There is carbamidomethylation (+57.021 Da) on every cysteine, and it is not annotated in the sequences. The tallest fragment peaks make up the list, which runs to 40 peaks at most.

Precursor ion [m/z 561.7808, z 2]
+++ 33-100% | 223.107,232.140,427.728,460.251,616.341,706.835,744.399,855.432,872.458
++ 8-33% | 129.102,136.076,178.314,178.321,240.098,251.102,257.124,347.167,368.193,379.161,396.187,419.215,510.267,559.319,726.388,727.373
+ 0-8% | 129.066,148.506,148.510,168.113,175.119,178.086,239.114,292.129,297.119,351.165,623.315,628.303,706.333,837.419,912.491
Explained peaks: y1 at 175.119, y2 at 232.140, y3 at 347.167, y4 at 460.251, y5 at 559.319, y6 at 616.341, y7 at 744.399, y8 at 872.458, b2 at 251.102, b3 at 379.161, y7-H2O at 726.388, y7-NH3 at 727.373, y8-NH3 at 855.432, y8-H2O++ at 427.728, a2 at 223.107, a3 at 351.165, int QQ at 257.124, int YQ at 292.129, immonium Y at 136.076
Putative peptide: SYQQGVLDGR (high)
Theoretical neutral mass: 1121.5465 Da; Intensity explained: 74%; Bond coverage: 8 of 9; Observed mass: 1121.547 Da; Residues the ladder does not order: S1-Y2

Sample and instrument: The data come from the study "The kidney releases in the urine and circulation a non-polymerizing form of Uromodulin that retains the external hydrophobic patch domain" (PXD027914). Sample details: organism: Homo sapiens; method: Orbitrap Fusion Lumos, trypsin digest, EThcD. Enzymatic digestion was performed using trypsin. Ion dissociation was performed by HCD.